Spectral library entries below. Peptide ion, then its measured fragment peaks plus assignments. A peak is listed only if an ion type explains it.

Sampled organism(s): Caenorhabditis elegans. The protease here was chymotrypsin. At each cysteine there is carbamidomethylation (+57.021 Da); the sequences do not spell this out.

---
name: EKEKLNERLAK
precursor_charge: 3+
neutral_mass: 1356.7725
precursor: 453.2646
peak_mz: [129.103, 147.113, 218.151, 369.178, 487.337, 598.370, 616.380, 730.423, 825.497, 843.508, 954.577, 971.604, 1009.547, 1082.635, 1100.646, 1122.635, 1183.687, 1193.670, 1211.682, 1211.706, 1228.742]
h: [83, 23, 14, 29, 25, 12, 29, 80, 13, 100, 14, 57, 51, 52, 61, 14, 14, 32, 35, 17, 21]
ann: ["y1-H2O", "y1", "y2", "b3-H2O", "y4", "y5-H2O", "y5", "y6", "y7-H2O", "y7", "y8-NH3", "y8", "b8-H2O", "y9-H2O", "y9", "b9-H2O", "a10", "b10-H2O", "b10", "y10-NH3", "y10"]
Confidence in the match: almost certain

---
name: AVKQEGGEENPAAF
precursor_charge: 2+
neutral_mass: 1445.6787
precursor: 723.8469
peak_mz: [141.102, 143.117, 166.086, 169.097, 171.113, 237.123, 240.134, 244.093, 386.205, 405.213, 427.266, 556.311, 570.271, 799.393, 928.439, 1024.469, 1025.458, 1042.480, 1210.569]
h: [15, 20, 31, 37, 11, 23, 34, 14, 6, 21, 12, 9, 5, 10, 17, 9, 20, 100, 6]
ann: ["int PA-CO", "a2", "y1", "int PA", "b2", "y2", "int PAA", "int EN", "int KQE", "y4", "b4", "b5", "b11(2+)", "b8", "b9", "b10-H2O", "b10-NH3", "b10", "b12"]
Confidence in the match: almost certain